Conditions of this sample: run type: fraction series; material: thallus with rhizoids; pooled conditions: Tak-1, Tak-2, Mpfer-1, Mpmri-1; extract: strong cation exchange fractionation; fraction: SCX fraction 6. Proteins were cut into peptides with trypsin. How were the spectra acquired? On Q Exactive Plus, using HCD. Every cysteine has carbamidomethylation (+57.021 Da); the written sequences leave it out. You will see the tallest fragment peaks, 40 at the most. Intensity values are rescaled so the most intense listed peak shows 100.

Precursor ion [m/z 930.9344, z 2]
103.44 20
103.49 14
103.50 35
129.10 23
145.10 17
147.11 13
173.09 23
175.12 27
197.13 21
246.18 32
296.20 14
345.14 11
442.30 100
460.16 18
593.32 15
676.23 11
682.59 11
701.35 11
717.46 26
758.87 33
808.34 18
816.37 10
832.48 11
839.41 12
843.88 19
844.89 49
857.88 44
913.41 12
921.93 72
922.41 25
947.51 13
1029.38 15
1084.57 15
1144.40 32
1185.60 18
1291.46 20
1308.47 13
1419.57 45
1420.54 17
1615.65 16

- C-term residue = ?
  K, lysine.

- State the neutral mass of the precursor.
  1859.854 Da; that is (m/z − 1.00728) times 2.

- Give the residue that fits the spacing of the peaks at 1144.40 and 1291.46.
  Observed difference: 147.06. Matching residue: phenylalanine (F). Residue mass: 147.07.

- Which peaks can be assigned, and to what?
  147.11 = y1+ +K, 246.18 = y2+ +V, 442.30 = y4+ +PV, 717.46 = y6+ +FK, 832.48 = y7+ +D, 947.51 = y8+ +D, 1084.57 = y9+ +H, 593.32 = y10++ +T, 701.35 = y12++ +TD, 758.87 = y13++ +D, 816.37 = y14++ +D, 844.89 = y15++ +G, 173.09 = b2+ +TA, 345.14 = b4+ +GD, 460.16 = b5+ +D, 676.23 = b7+ +TD, 1029.38 = b10+ +THD, 1144.40 = b11+ +D, 1291.46 = b12+ +F, 1419.57 = b13+ +K, 808.34 = b15++ +PV, 857.88 = b16++ +V, 129.10 = y1-H2O+, 145.10 = a2+, 921.93 = parent-H2O++, 922.41 = parent-NH3++, 197.13 = internal PV, 296.20 = internal PVV

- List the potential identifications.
  1. TAGDDTDTHDDFKPVVK	almost certain